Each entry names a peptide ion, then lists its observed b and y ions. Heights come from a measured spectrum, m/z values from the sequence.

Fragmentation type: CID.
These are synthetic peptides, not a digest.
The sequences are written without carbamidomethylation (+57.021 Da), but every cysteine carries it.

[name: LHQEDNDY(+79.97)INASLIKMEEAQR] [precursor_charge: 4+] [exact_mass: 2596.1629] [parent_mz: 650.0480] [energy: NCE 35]
251.15  3.0% "b(2)";
252.13  1.0% "y(4)²⁺";
303.18  1.0% "y(2)";
312.14  1.0% "b(5)²⁺";
369.16  4.0% "b(6)²⁺";
373.21  2.0% "y(9)³⁺";
374.21  6.0% "y(3)";
379.21  2.0% "b(3)";
382.17  3.0% "y(6)²⁺";
426.68  7.0% "b(7)²⁺";
446.22  11.0% "y(7)²⁺";
463.91  11.0% "y(12)³⁺";
501.60  13.0% "y(13)³⁺";
502.76  21.0% "y(8)²⁺";
503.26  31.0% "y(4)";
508.25  6.0% "b(4)";
548.19  53.0% "b(8)²⁺";
559.31  24.0% "y(9)²⁺";
582.61  20.0% "y(14)³⁺";
602.82  72.0% "y(10)²⁺";
604.73  12.0% "b(9)²⁺";
612.28  4.0% "b(15)³⁺";
620.96  11.0% "y(15)³⁺";
623.28  13.0% "b(5)";
632.30  21.0% "y(5)";
638.34  63.0% "y(11)²⁺";
658.97  6.0% "y(16)³⁺";
661.76  13.0% "b(10)²⁺";
695.36  100.0% "y(12)²⁺";
697.27  27.0% "b(11)²⁺";
698.98  4.0% "b(17)³⁺";
737.32  11.0% "b(6)";
740.79  8.0% "b(12)²⁺";
741.99  9.0% "b(18)³⁺";
751.90  35.0% "y(13)²⁺";
763.34  8.0% "y(6)";
765.67  4.0% "b(19)³⁺";
783.01  5.0% "y(19)³⁺";
797.33  4.0% "b(13)²⁺";
808.36  2.0% "b(20)³⁺";
828.70  2.0% "y(20)³⁺";
852.35  9.0% "b(7)";
853.87  7.0% "b(14)²⁺";
873.42  22.0% "y(14)²⁺";
891.44  2.0% "y(7)";
917.92  2.0% "b(15)²⁺";
930.93  9.0% "y(15)²⁺";
983.44  2.0% "b(16)²⁺";
1095.38  29.0% "b(8)";
1208.46  6.0% "b(9)"
END

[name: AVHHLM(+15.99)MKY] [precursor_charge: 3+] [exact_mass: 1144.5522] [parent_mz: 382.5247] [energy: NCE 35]
154.59  2.0% "b(3)²⁺";
171.11  7.0% "b(2)";
182.08  5.0% "y(1)";
279.66  2.0% "b(5)²⁺";
308.17  2.0% "b(3)";
310.18  2.0% "y(2)";
351.17  6.0% "y(5)²⁺";
353.18  17.0% "b(6)²⁺";
418.70  46.0% "b(7)²⁺";
419.70  13.0% "y(6)²⁺";
445.23  4.0% "b(4)";
482.75  10.0% "b(8)²⁺";
488.23  100.0% "y(7)²⁺";
537.76  6.0% "y(8)²⁺";
558.31  1.0% "b(5)";
588.25  3.0% "y(4)";
701.34  1.0% "y(5)"
END

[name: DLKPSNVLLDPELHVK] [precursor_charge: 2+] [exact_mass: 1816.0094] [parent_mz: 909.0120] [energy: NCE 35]
357.21  2.0% "b(3)";
383.24  5.0% "y(3)";
454.27  2.0% "b(4)";
475.77  1.0% "y(8)²⁺";
496.32  14.0% "y(4)";
532.31  2.0% "y(9)²⁺";
541.30  1.0% "b(5)";
548.31  5.0% "b(10)²⁺";
581.85  2.0% "y(10)²⁺";
596.83  3.0% "b(11)²⁺";
625.37  3.0% "y(5)";
638.87  2.0% "y(11)²⁺";
655.34  1.0% "b(6)";
661.35  1.0% "b(12)²⁺";
682.38  13.0% "y(12)²⁺";
717.90  2.0% "b(13)²⁺";
722.42  100.0% "y(6)";
730.91  28.0% "y(13)²⁺";
754.41  8.0% "b(7)";
786.43  15.0% "b(14)²⁺";
794.96  38.0% "y(14)²⁺";
835.96  18.0% "b(15)²⁺";
837.45  20.0% "y(7)";
851.50  66.0% "y(15)²⁺";
867.49  16.0% "b(8)";
950.53  12.0% "y(8)";
980.58  16.0% "b(9)";
1063.61  22.0% "y(9)";
1095.60  77.0% "b(10)";
1162.68  7.0% "y(10)";
1276.73  2.0% "y(11)";
1321.70  4.0% "b(12)";
1363.76  3.0% "y(12)";
1434.78  5.0% "b(13)";
1460.81  63.0% "y(13)";
1571.84  2.0% "b(14)"
END

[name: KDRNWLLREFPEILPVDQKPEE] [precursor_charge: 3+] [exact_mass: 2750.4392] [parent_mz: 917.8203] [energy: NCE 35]
374.16  12.0% "y(3)";
502.25  2.0% "y(4)";
606.34  2.0% "b(9)²⁺";
630.31  7.0% "y(5)";
679.87  2.0% "b(10)²⁺";
745.34  1.0% "y(6)";
792.92  8.0% "b(12)²⁺";
835.42  2.0% "y(14)²⁺";
849.46  7.0% "b(13)²⁺";
906.00  6.0% "b(14)²⁺";
941.46  5.0% "y(8)";
1004.06  11.0% "b(16)²⁺";
1054.54  2.0% "y(9)";
1061.58  100.0% "b(17)²⁺";
1125.61  19.0% "b(18)²⁺";
1167.63  1.0% "y(10)";
1189.65  68.0% "b(19)²⁺";
1254.67  1.0% "y(20)²⁺"
END

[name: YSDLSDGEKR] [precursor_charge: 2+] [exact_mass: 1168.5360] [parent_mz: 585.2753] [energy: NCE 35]
251.10  11.1% "b(2)";
303.21  51.9% "y(2)";
366.13  48.1% "b(3)";
402.71  22.2% "y(7)²⁺";
432.26  7.4% "y(3)";
460.23  62.9% "y(8)²⁺";
479.21  14.8% "b(4)";
489.28  74.1% "y(4)";
503.74  33.3% "y(9)²⁺";
604.30  40.7% "y(5)";
681.27  22.2% "b(6)";
691.34  100.0% "y(6)";
804.42  44.4% "y(7)";
867.34  11.1% "b(8)";
919.45  22.2% "y(8)"
END

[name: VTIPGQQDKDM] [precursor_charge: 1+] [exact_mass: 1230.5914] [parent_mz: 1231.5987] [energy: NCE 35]
411.26  2.0% "b(4)";
508.21  1.0% "y(4)";
636.27  3.0% "y(5)";
821.35  3.0% "y(7)";
839.43  2.0% "b(8)";
918.40  100.0% "y(8)";
967.52  2.0% "b(9)";
1031.48  13.0% "y(9)";
1082.55  19.0% "b(10)";
1132.53  1.0% "y(10)"
END

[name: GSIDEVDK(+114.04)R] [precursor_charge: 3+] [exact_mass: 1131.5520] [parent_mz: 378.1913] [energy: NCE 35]
145.06  12.0% "b(2)";
175.12  2.0% "y(1)";
209.13  6.0% "y(2)²⁺";
258.14  2.0% "b(3)";
266.65  4.0% "y(3)²⁺";
316.18  9.0% "y(4)²⁺";
417.26  8.0% "y(2)";
438.21  68.0% "y(6)²⁺";
494.76  100.0% "y(7)²⁺";
502.21  3.0% "b(5)";
532.28  5.0% "y(3)";
538.27  3.0% "y(8)²⁺";
631.35  3.0% "y(4)";
716.31  1.0% "b(7)"
END

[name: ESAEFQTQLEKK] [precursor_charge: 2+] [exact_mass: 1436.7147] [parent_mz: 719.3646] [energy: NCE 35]
275.21  38.5% "y(2)";
404.25  23.1% "y(3)";
417.16  15.4% "b(4)";
511.29  30.8% "y(8)²⁺";
517.33  30.8% "y(4)";
564.23  7.7% "b(5)";
575.81  23.1% "y(9)²⁺";
611.33  38.5% "y(10)²⁺";
645.39  23.1% "y(5)";
646.31  7.7% "b(11)²⁺";
654.84  69.2% "y(11)²⁺";
692.29  7.7% "b(6)";
746.44  61.5% "y(6)";
874.50  61.5% "y(7)";
1021.57  100.0% "y(8)";
1034.48  15.4% "b(9)";
1150.61  15.4% "y(9)";
1163.52  23.1% "b(10)";
1291.62  7.7% "b(11)"
END

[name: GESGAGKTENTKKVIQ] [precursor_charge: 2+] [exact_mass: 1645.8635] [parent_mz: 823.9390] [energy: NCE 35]
260.16  2.0% "y(2)";
487.32  4.0% "y(4)";
587.28  3.0% "b(7)";
615.42  2.0% "y(5)";
623.36  2.0% "y(11)²⁺";
644.83  9.0% "b(13)²⁺";
658.88  2.0% "y(12)²⁺";
687.39  1.0% "y(13)²⁺";
688.33  3.0% "b(8)";
694.36  28.0% "b(14)²⁺";
716.47  2.0% "y(6)";
730.91  16.0% "y(14)²⁺";
750.90  100.0% "b(15)²⁺";
830.51  1.0% "y(7)";
931.41  2.0% "b(10)";
959.55  3.0% "y(8)";
1032.46  2.0% "b(11)";
1060.60  6.0% "y(9)";
1160.55  8.0% "b(12)";
1188.69  1.0% "y(10)";
1245.72  2.0% "y(11)";
1288.65  5.0% "b(13)";
1387.72  2.0% "b(14)"
END

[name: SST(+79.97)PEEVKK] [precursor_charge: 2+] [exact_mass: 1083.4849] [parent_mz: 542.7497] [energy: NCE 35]
175.07  20.0% "b(2)";
275.21  8.0% "y(2)";
356.09  34.0% "b(3)";
365.21  13.0% "y(6)²⁺";
374.28  9.0% "y(3)";
453.14  8.0% "b(4)";
455.72  21.0% "y(7)²⁺";
469.70  5.0% "b(8)²⁺";
499.23  17.0% "y(8)²⁺";
503.32  25.0% "y(4)";
582.18  3.0% "b(5)";
632.36  4.0% "y(5)";
711.22  15.0% "b(6)";
729.41  100.0% "y(6)";
810.29  5.0% "b(7)";
910.43  5.0% "y(7)";
938.39  6.0% "b(8)"
END

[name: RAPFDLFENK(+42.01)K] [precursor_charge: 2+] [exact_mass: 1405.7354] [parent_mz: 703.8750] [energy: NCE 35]
228.15  2.0% "b(2)";
317.22  10.0% "y(2)";
431.26  18.0% "y(3)";
472.27  5.0% "b(4)";
541.78  5.0% "y(8)²⁺";
560.30  9.0% "y(4)";
587.29  100.0% "b(5)";
590.31  2.0% "y(9)²⁺";
630.82  25.0% "b(10)²⁺";
820.46  70.0% "y(6)";
847.45  28.0% "b(7)";
935.48  5.0% "y(7)";
976.49  42.0% "b(8)";
1090.53  21.0% "b(9)";
1179.60  9.0% "y(9)";
1250.64  4.0% "y(10)";
1260.64  26.0% "b(10)"
END